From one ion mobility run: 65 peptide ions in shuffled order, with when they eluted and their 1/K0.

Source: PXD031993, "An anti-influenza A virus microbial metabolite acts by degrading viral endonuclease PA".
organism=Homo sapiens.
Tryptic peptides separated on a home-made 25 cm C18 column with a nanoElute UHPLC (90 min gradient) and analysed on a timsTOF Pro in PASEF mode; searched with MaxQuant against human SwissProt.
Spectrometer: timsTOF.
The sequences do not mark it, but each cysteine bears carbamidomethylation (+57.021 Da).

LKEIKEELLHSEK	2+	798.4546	17.3	1.135
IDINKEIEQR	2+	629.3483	24.5	0.974
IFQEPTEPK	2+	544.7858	21.1	0.864
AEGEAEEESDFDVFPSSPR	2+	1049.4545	51.6	1.194
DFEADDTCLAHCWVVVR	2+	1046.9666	60.7	1.274
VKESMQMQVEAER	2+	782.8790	17.4	1.037
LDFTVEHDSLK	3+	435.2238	35.4	0.770
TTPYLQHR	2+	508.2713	9.4	0.847
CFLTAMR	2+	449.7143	36.8	0.803
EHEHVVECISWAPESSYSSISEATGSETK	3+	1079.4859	48.6	1.056
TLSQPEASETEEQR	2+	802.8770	12.0	1.029
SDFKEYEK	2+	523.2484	9.6	0.885
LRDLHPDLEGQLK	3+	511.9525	27.5	0.822
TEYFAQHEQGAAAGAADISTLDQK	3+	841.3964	38.9	1.102
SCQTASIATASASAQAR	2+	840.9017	17.9	1.077
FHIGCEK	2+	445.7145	12.0	0.807
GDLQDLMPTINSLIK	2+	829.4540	82.9	1.072
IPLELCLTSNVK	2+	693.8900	80.6	0.996
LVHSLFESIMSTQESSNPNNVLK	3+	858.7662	67.1	0.992
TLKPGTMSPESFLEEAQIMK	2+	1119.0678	71.8	1.269
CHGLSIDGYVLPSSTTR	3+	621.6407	49.2	0.837
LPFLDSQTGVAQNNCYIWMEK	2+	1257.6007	76.7	1.321
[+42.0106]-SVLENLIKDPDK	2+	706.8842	29.2	1.004
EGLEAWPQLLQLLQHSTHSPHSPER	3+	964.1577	77.0	1.149
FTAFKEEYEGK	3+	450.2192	22.6	0.779
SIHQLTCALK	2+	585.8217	21.7	0.929
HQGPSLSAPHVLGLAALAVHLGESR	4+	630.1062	69.2	0.963
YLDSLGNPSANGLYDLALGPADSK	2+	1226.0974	75.4	1.309
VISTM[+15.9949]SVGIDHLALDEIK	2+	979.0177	57.2	1.259
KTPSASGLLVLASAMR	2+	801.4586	62.8	1.097
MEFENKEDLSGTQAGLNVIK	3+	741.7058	46.1	1.041
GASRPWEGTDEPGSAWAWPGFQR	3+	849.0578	64.0	0.940
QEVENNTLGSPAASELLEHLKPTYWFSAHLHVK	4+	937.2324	76.8	1.096
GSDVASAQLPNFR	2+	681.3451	40.6	0.964
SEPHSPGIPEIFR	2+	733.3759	46.4	1.021
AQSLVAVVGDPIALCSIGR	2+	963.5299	76.9	1.182
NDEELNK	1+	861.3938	7.1	1.223
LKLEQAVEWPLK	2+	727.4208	56.3	1.041
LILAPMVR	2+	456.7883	51.7	0.825
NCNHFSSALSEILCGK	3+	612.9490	60.5	0.906
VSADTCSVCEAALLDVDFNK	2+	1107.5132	65.2	1.238
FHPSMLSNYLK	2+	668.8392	45.8	0.986
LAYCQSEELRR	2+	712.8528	15.8	1.012
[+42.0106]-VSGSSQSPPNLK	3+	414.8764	11.3	0.757
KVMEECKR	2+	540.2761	2.9	0.855
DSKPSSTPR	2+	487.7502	4.4	0.840
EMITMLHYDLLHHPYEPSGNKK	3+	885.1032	46.7	1.034
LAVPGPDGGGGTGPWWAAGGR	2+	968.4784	61.6	1.144
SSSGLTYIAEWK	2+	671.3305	53.2	0.965
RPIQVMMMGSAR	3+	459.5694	32.0	0.790
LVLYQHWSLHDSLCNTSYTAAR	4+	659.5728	52.3	0.910
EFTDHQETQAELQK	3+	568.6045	14.3	0.842
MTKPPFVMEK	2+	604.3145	30.2	0.957
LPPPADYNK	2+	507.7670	15.6	0.840
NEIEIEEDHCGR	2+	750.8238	14.8	1.022
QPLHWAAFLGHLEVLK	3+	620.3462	72.3	0.924
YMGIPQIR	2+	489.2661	45.3	0.850
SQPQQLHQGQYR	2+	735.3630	7.5	1.024
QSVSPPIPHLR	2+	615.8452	34.2	0.945
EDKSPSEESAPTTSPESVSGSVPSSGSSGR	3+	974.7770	21.2	1.065
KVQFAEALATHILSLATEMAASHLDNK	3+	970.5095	88.5	1.207
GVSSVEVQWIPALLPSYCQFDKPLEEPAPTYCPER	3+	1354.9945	83.3	1.157
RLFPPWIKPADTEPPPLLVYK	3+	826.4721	72.0	0.951
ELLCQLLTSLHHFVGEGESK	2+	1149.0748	82.2	1.343
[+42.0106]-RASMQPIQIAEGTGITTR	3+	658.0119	56.5	0.938